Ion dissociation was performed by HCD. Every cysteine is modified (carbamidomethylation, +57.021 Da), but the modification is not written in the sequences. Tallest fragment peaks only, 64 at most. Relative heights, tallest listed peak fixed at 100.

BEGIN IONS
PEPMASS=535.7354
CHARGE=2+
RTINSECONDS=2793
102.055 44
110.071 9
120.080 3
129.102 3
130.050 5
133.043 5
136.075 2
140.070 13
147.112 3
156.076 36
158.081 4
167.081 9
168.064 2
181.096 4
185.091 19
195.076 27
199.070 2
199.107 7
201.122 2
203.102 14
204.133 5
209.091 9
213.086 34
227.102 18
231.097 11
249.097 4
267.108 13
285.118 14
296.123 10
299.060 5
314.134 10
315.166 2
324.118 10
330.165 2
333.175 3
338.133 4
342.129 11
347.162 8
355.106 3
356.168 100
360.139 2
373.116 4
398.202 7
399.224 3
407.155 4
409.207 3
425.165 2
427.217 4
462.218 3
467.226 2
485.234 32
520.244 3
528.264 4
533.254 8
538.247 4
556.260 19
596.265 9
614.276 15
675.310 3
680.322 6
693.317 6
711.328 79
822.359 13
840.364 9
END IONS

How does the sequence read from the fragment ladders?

For the precursor at m/z 535.7354 in charge state 2+, the neutral mass is 1069.456 Da.

y series read C-terminus first; origin at water plus a proton (19.018):
y1 156.076: +137.058 = H
y2 285.118: +129.042 = E
y3 398.202: +113.084 = L/I
y4 485.234: +87.032 = S
y5 614.276: +129.042 = E
y6 711.328: +97.052 = P
y7 840.364: +129.036 = E
From the last y ion to the whole peptide (MH+): 230.10 = a gap consistent with E + T, or M + V

Take a proton (1.007) as the start and read the b series from the N-terminus:
b2 231.097: +230.090 = a gap consistent with E + T, or M + V
b3 360.139: +129.042 = E

From these steps alone: <230.090>EPESLEH. Mass does not tell L from I, so L stands for either.

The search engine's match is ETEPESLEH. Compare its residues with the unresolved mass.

ET weighs 230.090, for the gap of 230.090.
Peptide mass: 1069.456 Da (calculated).

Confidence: 99%
Fragment matches:
* 102.055 = a1
* 110.071 = imm H
* 156.076 = y1
* 199.107 = int. EP-28
* 201.122 = int. SL
* 203.102 = a2
* 209.091 = int. EP-18
* 213.086 = b2-18
* 227.102 = int. EP
* 231.097 = b2
* 267.108 = y2-18
* 285.118 = y2
* 296.123 = int. PES-18
* 314.134 = int. PES
* 330.165 = int. ESL
* 342.129 = b3-18
* 347.162 = y6-18^2
* 356.168 = y6^2
* 360.139 = b3
* 398.202 = y3
* 427.217 = int. PESL
* 467.226 = y4-18
* 485.234 = y4
* 556.260 = int. PESLE
* 596.265 = y5-18
* 614.276 = y5
* 693.317 = y6-18
* 711.328 = y6
* 822.359 = y7-18
* 840.364 = y7